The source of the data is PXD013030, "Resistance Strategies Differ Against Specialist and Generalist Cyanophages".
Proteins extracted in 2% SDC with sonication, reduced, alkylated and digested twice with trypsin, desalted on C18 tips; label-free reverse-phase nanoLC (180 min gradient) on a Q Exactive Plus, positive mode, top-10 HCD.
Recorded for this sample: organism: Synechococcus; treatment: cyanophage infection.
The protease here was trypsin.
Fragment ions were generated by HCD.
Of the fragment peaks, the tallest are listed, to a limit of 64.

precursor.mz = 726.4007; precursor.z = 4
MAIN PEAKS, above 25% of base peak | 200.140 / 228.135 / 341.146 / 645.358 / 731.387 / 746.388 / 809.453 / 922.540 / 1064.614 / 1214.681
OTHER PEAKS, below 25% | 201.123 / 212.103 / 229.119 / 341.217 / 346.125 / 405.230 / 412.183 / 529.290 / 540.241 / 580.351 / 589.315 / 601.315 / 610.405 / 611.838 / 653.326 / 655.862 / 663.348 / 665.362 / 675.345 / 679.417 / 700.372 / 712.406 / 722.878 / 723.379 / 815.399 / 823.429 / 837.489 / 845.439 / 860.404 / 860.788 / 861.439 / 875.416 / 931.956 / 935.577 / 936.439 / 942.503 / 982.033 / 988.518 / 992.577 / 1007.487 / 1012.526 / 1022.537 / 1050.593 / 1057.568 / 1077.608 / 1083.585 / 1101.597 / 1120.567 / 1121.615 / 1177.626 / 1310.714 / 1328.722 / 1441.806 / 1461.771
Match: [+57.0215]-GLLLRPVEEYTIPNEAQLPELSHVK (moderate, 65%) / another sequence or form (very low, 35%)
Ions assigned:
200.140	a2
201.123	internal-LS
212.103	internal-PN
228.135	b2
229.119	internal-VE
341.146	internal-PNE
341.217	b3
405.230	y7(2+)
412.183	internal-PNEA
540.241	internal-PNEAQ
610.405	b5
653.326	internal-PNEAQL
655.862	b11-H2O(2+)
663.348	internal-PELSHV
712.406	y6
722.878	y13-NH3(2+)
723.379	y13-NH3(2+) 13C
731.387	y13(2+)
809.453	y7
922.540	y8
935.577	b8
982.033	b17-H2O(2+)
1050.593	y9
1064.614	b9
1310.714	b11-H2O
1328.722	b11
1441.806	b12
1461.771	y13